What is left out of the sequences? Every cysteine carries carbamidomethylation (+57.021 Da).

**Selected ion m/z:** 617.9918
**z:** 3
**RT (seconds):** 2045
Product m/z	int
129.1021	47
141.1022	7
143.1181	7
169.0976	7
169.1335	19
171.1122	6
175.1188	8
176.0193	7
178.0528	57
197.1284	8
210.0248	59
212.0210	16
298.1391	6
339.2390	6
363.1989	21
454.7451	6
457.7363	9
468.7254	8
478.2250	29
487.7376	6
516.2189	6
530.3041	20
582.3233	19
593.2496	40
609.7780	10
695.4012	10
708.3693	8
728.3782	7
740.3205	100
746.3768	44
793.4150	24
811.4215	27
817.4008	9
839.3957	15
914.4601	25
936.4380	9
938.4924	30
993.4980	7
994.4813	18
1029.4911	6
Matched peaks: [(175.1188, "y1"), (298.1391, "internal PAE"), (339.2390, "b3"), (457.7363, "y9^2"), (530.3041, "y5"), (582.3233, "b5"), (695.4012, "b6"), (746.3768, "y7"), (914.4601, "y9"), (938.4924, "b8"), (1029.4911, "y10")]
Peptide call: KPIDQIQDPAESGGLQR, probability 99%
Calculated monoisotopic mass: 1850.9486 Da
Error: +2.7 ppm
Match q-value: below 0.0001
Protein's organism: Amycolatopsis mediterranei

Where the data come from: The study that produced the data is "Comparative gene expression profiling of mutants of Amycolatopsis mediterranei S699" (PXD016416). Taxon: Amycolatopsis mediterranei S699. Sample conditions: material: cells. Enzymatic digestion was performed using trypsin. These spectra were measured on Q Exactive.